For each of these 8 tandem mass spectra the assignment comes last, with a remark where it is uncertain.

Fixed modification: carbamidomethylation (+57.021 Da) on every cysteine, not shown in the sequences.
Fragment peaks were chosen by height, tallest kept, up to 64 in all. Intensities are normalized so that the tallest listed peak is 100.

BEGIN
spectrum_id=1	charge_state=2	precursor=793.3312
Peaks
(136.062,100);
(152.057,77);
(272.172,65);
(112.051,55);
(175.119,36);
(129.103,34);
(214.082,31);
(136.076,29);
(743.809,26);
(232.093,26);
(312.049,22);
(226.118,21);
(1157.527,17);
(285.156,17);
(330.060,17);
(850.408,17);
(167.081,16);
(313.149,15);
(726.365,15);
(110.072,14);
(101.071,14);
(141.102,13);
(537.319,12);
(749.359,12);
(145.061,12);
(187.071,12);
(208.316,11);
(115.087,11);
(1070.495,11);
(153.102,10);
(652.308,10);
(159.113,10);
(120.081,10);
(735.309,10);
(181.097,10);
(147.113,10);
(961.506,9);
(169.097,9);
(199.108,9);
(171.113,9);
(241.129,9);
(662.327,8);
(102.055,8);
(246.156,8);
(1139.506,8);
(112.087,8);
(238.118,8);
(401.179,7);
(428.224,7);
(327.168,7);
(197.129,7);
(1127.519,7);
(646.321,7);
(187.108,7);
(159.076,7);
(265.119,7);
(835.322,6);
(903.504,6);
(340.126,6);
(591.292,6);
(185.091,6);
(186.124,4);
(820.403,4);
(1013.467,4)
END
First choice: SGSVSGYTSAYSS[Phospho]PR (good, 90%) or SGSVSGYTSAYS[Phospho]SPR (speculative, 10%)
Too few site-determining ions to place the modification firmly.
Fragment ions, taking the likeliest candidate:
| m/z | ion |
|---|---|
| 175.119 | y1 |
| 272.172 | y2 |
| 145.061 | b2 |
| 232.093 | b3 |
| 428.224 | y4-H3PO4 |
| 591.292 | y5-H3PO4 |
| 662.327 | y6-H3PO4 |
| 749.359 | y7-H3PO4 |
| 850.408 | y8-H3PO4 |
| 1013.467 | y9-H3PO4 |
| 1070.495 | y10-H3PO4 |
| 1157.527 | y11-H3PO4 |
| 214.082 | b3-H2O |
| 313.149 | b4-H2O |
| 112.087 | immonium R-NH3 |
| 136.076 | immonium Y |

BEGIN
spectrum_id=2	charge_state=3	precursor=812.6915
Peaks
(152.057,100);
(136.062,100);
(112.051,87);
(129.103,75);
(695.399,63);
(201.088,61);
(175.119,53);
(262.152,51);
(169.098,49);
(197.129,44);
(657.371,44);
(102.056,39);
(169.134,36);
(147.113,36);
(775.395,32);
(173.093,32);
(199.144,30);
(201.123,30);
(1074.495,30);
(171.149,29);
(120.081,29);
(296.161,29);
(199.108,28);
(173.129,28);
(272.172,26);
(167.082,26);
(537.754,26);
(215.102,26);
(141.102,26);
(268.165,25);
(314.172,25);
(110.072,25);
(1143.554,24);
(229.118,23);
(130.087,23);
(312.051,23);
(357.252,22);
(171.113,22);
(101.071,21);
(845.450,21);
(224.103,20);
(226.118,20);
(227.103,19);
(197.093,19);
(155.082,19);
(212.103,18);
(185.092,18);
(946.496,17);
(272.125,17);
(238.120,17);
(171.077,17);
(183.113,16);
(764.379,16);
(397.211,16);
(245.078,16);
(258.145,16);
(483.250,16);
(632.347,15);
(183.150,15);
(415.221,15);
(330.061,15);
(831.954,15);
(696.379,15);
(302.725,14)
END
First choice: AEAPVVEEVEAS[Phospho]APEESNIEEK (tentative, 60%) or another sequence or form (tentative, 40%)
Fragment ions:
| m/z | ion |
|---|---|
| 147.113 | y1 |
| 1074.495 | y9 |
| 537.754 | y9²⁺ |
| 201.088 | b2 |
| 272.125 | b3 |
| 129.103 | y1-H2O |
| 130.087 | y1-NH3 |
| 258.145 | y2-H2O |
| 173.093 | a2 |
| 102.056 | immonium E |

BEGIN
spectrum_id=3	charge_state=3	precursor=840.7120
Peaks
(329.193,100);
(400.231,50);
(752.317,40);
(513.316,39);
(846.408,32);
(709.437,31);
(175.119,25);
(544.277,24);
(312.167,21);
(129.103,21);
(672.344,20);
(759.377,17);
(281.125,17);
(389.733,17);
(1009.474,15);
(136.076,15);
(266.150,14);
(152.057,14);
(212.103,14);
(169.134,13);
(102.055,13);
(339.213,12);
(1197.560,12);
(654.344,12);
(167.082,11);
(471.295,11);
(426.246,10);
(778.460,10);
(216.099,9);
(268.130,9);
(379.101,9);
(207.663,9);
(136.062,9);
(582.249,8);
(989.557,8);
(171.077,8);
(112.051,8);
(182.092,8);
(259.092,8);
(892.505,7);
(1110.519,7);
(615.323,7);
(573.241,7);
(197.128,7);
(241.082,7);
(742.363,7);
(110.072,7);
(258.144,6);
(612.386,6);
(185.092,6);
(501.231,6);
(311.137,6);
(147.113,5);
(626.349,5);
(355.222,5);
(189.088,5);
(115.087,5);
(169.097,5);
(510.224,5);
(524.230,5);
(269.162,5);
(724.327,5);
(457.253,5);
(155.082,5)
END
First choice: RVTS[Phospho]PMPSTSGAASTYSSGASQPGR (fair, 75%) or RVT[Phospho]SPMPSTSGAASTYSSGASQPGR (speculative, 25%)
Too few site-determining ions to place the modification firmly.
Fragment ions, taking the likeliest candidate:
| m/z | ion |
|---|---|
| 175.119 | y1 |
| 329.193 | y3 |
| 457.253 | y4 |
| 615.323 | y6 |
| 672.344 | y7 |
| 759.377 | y8 |
| 846.408 | y9 |
| 1009.474 | y10 |
| 1110.519 | y11 |
| 1197.560 | y12 |
| 524.230 | b4 |
| 752.317 | b6 |
| 312.167 | y3-NH3 |
| 339.213 | b3-H2O |
| 426.246 | b4-H3PO4 |
| 654.344 | b6-H3PO4 |
| 510.224 | b9-H2O²⁺ |
| 582.249 | b11-H2O²⁺ |
| 724.327 | a6 |
| 155.082 | int PG |
| 167.082 | int PS-H2O |
| 171.077 | int ST-H2O |
| 185.092 | int PS |
| 189.088 | int ST |
| 216.099 | int SQ |
| 501.231 | int PSTSGA |
| 136.076 | immonium Y |

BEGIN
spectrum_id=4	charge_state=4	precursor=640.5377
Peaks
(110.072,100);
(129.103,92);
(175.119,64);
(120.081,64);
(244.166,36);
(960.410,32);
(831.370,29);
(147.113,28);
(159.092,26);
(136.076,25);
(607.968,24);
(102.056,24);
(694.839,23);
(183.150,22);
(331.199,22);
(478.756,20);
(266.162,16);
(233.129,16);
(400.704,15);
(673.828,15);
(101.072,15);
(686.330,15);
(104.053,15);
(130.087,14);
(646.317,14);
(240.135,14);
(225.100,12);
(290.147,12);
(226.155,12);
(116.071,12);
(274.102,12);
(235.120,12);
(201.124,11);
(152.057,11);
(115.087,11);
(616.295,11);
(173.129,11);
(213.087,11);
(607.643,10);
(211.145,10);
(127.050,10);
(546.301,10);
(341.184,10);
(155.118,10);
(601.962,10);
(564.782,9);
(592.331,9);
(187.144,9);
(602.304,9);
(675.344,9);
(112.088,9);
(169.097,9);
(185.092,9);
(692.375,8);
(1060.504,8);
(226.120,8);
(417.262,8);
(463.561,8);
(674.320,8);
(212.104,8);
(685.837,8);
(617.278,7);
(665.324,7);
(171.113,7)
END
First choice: VMDRDVDELPYGDERPSS[Phospho]SRR (speculative, 35%) or VMDRDVDELPYGDERPS[Phospho]SSRR (speculative, 30%) or VMDRDVDELPYGDERPSSS[Phospho]RR (speculative, 25%)
Too few site-determining ions to place the modification firmly.
Fragment ions, taking the likeliest candidate:
| m/z | ion |
|---|---|
| 175.119 | y1 |
| 617.278 | b5 |
| 831.370 | b7 |
| 960.410 | b8 |
| 478.756 | y8-H3PO4²⁺ |
| 564.782 | y10-H3PO4²⁺ |
| 646.317 | y11-H3PO4²⁺ |
| 694.839 | y12-H3PO4²⁺ |
| 102.056 | immonium E |
| 104.053 | immonium M |
| 112.088 | immonium R-NH3 |
| 136.076 | immonium Y |

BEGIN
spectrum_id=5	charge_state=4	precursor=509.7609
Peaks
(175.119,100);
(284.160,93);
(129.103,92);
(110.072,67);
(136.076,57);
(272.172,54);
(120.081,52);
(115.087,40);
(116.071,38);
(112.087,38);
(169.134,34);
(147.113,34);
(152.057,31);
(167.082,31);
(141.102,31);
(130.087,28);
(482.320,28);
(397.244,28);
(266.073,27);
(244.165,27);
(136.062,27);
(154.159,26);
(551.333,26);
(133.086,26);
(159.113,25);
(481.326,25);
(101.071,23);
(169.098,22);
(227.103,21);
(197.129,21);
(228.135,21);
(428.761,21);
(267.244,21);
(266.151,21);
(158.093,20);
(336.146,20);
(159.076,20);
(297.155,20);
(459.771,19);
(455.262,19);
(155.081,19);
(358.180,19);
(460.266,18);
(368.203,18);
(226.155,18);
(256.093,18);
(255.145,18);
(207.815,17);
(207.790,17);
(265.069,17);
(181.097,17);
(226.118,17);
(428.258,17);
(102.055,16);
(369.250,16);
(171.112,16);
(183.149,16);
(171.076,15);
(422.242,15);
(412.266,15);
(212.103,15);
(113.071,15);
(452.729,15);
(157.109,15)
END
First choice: ADVLAPPVQPASPSGS[Phospho]PLPR (speculative, 30%) or ADVLAPPVQPAS[Phospho]PSGSPLPR (speculative, 10%) or another sequence or form (tentative, 60%)
Too few site-determining ions to place the modification firmly.
Fragment ions, taking the likeliest candidate:
| m/z | ion |
|---|---|
| 175.119 | y1 |
| 272.172 | y2 |
| 157.109 | y1-H2O |
| 158.093 | y1-NH3 |
| 255.145 | y2-NH3 |
| 551.333 | y5-H3PO4 |
| 159.076 | a2 |
| 101.071 | immonium Q |
| 112.087 | immonium R-NH3 |

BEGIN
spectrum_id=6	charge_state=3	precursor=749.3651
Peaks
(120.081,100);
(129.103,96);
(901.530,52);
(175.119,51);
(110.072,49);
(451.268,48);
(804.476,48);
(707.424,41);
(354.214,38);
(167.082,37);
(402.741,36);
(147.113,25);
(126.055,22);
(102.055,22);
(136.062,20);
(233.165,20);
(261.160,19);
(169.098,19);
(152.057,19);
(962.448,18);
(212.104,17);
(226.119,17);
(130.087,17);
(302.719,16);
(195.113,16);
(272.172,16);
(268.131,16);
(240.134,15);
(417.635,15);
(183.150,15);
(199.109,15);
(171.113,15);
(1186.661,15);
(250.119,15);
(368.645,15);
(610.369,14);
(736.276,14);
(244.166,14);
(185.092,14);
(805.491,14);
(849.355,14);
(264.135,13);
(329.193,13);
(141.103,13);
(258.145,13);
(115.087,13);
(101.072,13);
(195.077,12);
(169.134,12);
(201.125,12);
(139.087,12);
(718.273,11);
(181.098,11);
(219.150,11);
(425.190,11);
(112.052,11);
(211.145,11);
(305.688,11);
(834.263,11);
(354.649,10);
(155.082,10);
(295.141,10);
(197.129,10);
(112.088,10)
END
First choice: S[Phospho]SHMSSHILPSTPPPPQLPR (tentative, 55%) or SS[Phospho]HMSSHILPSTPPPPQLPR (speculative, 15%) or SSHMS[Phospho]SHILPSTPPPPQLPR (speculative, 10%) or another sequence or form (speculative, 20%)
Too few site-determining ions to place the modification firmly.
Fragment ions, taking the likeliest candidate:
| m/z | ion |
|---|---|
| 175.119 | y1 |
| 272.172 | y2 |
| 610.369 | y5 |
| 305.688 | y5²⁺ |
| 707.424 | y6 |
| 354.214 | y6²⁺ |
| 804.476 | y7 |
| 402.741 | y7²⁺ |
| 901.530 | y8 |
| 451.268 | y8²⁺ |
| 1186.661 | y11 |
| 834.263 | b7 |
| 417.635 | b7²⁺ |
| 368.645 | b7-H3PO4²⁺ |
| 425.190 | b8-H3PO4²⁺ |
| 962.448 | b9-H3PO4 |
| 101.072 | immonium Q |
| 110.072 | immonium H |
| 112.088 | immonium R-NH3 |

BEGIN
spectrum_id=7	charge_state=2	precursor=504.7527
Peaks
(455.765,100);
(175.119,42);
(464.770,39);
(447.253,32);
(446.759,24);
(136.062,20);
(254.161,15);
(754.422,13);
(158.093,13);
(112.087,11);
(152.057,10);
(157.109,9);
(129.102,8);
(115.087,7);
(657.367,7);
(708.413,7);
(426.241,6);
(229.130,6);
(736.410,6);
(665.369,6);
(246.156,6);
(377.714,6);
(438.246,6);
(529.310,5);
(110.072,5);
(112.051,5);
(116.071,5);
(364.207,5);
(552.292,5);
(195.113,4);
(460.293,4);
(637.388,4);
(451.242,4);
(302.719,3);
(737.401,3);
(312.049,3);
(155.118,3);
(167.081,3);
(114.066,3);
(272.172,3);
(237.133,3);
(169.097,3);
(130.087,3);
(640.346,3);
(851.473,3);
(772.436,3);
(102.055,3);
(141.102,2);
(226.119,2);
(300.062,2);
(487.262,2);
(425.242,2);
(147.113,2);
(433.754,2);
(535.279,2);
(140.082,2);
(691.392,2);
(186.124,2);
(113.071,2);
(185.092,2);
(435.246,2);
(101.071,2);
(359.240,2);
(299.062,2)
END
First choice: RPQS[Phospho]TIAR (good, 95%) or RPQST[Phospho]IAR (speculative, 5%)
Too few site-determining ions to place the modification firmly.
Fragment ions, taking the likeliest candidate:
| m/z | ion |
|---|---|
| 175.119 | y1 |
| 246.156 | y2 |
| 359.240 | y3 |
| 254.161 | b2 |
| 157.109 | y1-H2O |
| 158.093 | y1-NH3 |
| 229.130 | y2-NH3 |
| 529.310 | y5-H3PO4 |
| 657.367 | y6-H3PO4 |
| 754.422 | y7-H3PO4 |
| 377.714 | y7-H3PO4²⁺ |
| 237.133 | b2-NH3 |
| 364.207 | b3-H2O |
| 451.242 | b4-H3PO4 |
| 552.292 | b5-H3PO4 |
| 665.369 | b6-H3PO4 |
| 736.410 | b7-H3PO4 |
| 455.765 | p-H3PO4²⁺ |
| 226.119 | int PQ |
| 101.071 | immonium Q |
| 112.087 | immonium R-NH3 |

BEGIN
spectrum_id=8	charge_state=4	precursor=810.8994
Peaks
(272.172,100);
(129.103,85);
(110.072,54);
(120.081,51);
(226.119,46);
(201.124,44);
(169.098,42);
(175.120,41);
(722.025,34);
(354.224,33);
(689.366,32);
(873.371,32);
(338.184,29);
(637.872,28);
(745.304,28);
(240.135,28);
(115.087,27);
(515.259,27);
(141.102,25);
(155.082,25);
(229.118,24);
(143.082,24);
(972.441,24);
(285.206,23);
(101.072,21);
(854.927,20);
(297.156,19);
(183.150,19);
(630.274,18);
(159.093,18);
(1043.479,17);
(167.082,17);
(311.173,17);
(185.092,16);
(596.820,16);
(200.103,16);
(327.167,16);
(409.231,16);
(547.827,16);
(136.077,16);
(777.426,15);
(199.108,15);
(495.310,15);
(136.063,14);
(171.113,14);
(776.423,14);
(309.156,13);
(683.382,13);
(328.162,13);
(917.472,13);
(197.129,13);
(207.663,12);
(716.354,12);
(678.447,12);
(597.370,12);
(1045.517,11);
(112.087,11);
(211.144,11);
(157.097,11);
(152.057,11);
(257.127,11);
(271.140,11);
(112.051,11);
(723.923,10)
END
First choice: AATTVLLSPGAAGS[Phospho]PSAPLQGQMHTAQAHHPR (speculative, 35%) or AATTVLLSPGAAGSPS[Phospho]APLQGQMHTAQAHHPR (speculative, 10%) or AATTVLLS[Phospho]PGAAGSPSAPLQGQMHTAQAHHPR (speculative, 10%) or another sequence or form (tentative, 45%)
Too few site-determining ions to place the modification firmly.
Fragment ions, taking the likeliest candidate:
| m/z | ion |
|---|---|
| 175.120 | y1 |
| 272.172 | y2 |
| 409.231 | y3 |
| 917.472 | y8 |
| 854.927 | y15²⁺ |
| 143.082 | b2 |
| 1045.517 | y20-H3PO4²⁺ |
| 226.119 | b3-H2O |
| 327.167 | b4-H2O |
| 115.087 | a2 |
| 200.103 | int GAA |
| 257.127 | int GAAG |
| 271.140 | int AQA |
| 297.156 | int PGAA |
| 101.072 | immonium Q |
| 110.072 | immonium H |
| 112.087 | immonium R-NH3 |

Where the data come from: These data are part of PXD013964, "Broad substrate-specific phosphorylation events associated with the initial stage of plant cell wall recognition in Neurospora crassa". The sample originates from Neurospora crassa. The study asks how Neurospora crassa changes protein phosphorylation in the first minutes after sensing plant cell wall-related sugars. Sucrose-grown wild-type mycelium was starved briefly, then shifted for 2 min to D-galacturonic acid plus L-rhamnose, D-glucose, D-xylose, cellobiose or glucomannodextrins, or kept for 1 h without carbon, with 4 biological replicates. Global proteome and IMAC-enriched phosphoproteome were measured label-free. The digesting enzyme was trypsin. Acquired on Q Exactive.